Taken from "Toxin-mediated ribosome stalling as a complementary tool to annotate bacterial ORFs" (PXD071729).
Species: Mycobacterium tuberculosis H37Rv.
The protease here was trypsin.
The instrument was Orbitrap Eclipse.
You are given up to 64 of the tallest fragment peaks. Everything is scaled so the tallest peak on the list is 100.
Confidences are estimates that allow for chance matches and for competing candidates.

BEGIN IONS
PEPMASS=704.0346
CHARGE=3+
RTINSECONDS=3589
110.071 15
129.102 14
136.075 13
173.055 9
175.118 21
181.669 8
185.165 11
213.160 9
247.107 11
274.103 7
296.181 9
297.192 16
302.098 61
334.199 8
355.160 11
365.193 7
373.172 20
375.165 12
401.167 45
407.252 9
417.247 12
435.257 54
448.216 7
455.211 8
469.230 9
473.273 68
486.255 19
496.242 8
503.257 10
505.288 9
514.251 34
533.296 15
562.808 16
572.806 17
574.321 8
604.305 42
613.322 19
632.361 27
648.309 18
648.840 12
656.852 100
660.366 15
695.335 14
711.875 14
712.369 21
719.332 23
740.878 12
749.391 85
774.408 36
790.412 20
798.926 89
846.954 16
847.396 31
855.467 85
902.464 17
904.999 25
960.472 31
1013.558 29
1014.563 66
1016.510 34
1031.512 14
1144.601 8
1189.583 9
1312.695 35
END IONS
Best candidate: N(deam)GEVLVGQPAKNQAVTNVDR
How sure: almost certain
Molecular formula: C88H148N28O32 | Theoretical neutral mass: 2109.0814 Da | Error: +0.2 ppm | From protein: Chaperone protein DnaK (dnaK, P9WMJ9) | Observed mass: 2109.082 Da
Peak identities: 173.055 is b2 | 175.118 is y1 | 185.165 is int. VL-CO | 213.160 is int. VL | 274.103 is a3 | 297.192 is int. PAK | 302.098 is b3 | 373.172 is a4 | 401.167 is b4 | 486.255 is a5 | 496.242 is b5-H2O | 503.257 is y4 | 514.251 is b5 | 572.806 is y10++ | 604.305 is y5 | 613.322 is b6 | 656.852 is y12++ | 711.875 is y13-H2O++ | 712.369 is y13-NH3++ | 740.878 is y14-NH3++ | 749.391 is y14++ | 774.408 is y7 | 790.412 is y15-NH3++ | 798.926 is y15++ | 846.954 is y16-NH3++ | 855.467 is y16++ | 902.464 is y8 | 904.999 is y17++ | 1016.510 is y9 | 1144.601 is y10 | 1312.695 is y12